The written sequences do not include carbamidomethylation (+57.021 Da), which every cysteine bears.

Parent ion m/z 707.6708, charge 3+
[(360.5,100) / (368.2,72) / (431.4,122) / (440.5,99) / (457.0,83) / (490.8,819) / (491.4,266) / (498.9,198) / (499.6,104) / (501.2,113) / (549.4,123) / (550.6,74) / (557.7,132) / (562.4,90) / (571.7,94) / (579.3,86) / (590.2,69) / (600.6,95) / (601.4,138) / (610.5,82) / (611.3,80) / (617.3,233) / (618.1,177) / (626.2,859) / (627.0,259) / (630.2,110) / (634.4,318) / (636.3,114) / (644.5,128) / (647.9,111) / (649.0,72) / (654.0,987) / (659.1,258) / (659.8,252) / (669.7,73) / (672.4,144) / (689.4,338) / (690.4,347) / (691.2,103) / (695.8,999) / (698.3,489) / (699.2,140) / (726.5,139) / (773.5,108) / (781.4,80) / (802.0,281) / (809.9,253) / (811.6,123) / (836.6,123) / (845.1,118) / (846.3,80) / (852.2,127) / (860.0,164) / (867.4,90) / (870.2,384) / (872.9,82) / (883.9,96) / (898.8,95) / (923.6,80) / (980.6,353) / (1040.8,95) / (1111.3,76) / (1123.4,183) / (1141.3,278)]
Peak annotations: -
Best hit: unassigned

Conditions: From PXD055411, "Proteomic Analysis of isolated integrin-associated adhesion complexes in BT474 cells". Sample organism: Homo sapiens. The sample: strain: BT474; material: isolated integrin-associated adhesion complexes. For these measurements the instrument was LTQ FT. Expect fragment mass errors of up to 0.5 m/z.